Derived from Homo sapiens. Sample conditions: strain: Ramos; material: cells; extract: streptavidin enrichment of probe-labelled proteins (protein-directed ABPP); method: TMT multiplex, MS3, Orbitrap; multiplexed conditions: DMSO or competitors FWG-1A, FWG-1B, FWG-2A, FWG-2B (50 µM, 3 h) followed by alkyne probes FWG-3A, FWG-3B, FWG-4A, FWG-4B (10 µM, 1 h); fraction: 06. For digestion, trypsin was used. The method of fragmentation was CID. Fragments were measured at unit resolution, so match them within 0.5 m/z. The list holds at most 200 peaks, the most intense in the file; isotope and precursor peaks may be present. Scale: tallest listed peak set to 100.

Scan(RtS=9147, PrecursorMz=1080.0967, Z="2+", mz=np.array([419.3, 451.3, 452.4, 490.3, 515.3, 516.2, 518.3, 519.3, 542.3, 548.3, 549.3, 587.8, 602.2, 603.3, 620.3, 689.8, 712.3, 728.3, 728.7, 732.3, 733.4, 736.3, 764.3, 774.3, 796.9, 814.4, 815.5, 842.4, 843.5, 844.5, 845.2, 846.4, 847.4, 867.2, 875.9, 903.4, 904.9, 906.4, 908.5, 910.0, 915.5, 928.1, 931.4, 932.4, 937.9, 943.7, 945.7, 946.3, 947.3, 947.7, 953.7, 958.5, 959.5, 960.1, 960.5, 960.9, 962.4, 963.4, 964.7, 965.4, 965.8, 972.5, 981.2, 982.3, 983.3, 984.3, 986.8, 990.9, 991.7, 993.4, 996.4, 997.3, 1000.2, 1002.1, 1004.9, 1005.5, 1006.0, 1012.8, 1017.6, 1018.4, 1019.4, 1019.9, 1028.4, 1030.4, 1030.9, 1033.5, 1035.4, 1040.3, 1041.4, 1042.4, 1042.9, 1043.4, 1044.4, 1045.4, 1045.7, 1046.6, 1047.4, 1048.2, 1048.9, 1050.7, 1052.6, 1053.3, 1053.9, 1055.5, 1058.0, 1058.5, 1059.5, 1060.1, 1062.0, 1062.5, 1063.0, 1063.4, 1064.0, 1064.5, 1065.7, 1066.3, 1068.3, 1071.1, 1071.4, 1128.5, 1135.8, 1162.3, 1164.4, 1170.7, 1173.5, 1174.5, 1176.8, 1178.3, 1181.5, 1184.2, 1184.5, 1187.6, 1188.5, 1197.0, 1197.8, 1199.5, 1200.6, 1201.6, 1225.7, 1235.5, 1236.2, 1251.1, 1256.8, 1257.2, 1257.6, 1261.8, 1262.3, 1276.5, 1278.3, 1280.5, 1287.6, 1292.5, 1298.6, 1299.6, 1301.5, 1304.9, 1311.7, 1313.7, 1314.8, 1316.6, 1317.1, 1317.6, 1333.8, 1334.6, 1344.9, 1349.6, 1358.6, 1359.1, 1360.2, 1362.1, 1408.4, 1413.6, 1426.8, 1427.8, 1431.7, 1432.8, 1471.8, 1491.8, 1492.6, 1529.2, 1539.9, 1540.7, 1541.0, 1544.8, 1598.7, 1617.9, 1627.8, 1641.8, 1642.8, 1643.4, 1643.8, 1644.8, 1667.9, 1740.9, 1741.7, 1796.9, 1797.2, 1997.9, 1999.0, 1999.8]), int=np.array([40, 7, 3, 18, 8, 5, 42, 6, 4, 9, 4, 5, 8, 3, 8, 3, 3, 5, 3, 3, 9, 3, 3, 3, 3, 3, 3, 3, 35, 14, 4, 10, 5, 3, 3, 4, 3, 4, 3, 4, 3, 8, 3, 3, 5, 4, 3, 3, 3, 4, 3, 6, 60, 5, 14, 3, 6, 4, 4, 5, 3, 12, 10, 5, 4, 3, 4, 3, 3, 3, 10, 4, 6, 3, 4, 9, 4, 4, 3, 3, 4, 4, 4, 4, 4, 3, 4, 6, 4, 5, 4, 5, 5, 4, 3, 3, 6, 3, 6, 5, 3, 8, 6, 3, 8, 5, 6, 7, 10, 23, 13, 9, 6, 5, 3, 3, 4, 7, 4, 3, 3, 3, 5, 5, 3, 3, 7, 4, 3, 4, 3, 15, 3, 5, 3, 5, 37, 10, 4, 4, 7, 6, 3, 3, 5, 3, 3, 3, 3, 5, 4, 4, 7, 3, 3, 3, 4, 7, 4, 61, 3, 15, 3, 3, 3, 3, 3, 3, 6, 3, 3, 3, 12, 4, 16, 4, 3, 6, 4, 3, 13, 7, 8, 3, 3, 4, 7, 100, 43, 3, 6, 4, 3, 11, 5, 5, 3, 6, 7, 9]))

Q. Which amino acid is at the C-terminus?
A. That is arginine (R).

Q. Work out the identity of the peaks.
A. 419.3 [b1]; 490.3 [a2]; 518.3 [b2]; 519.3 [b2 iso1]; 602.2 [y5-H2O]; 620.3 [y5]; 733.4 [y6]; 815.5 [a5]; 843.5 [b5]; 844.5 [b5 iso1]; 846.4 [y7]; 847.4 [y7 iso1]; 959.5 [y8]; 972.5 [b6]; 1187.6 [y10]; 1188.5 [y10 iso1]; 1200.6 [b8]; 1201.6 [b8 iso1]; 1298.6 [y11-H2O]; 1313.7 [b9]; 1314.8 [b9 iso1]; 1316.6 [y11]; 1426.8 [b10]; 1427.8 [b10 iso1]; 1431.7 [y12]; 1432.8 [y12 iso1]; 1539.9 [b11]; 1540.7 [b11 iso1]; 1544.8 [y13]; 1641.8 [y14]; 1642.8 [y14 iso1]; 1667.9 [b12]; 1740.9 [y15]; 1741.7 [y15 iso1]; 1796.9 [b13]

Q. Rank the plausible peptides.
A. [TMTpro]-NVPLDEIDLLIQETSR (0.99)

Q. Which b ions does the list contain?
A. b1, b2, b5, b6, b8, b9, b10, b11, b12 and b13.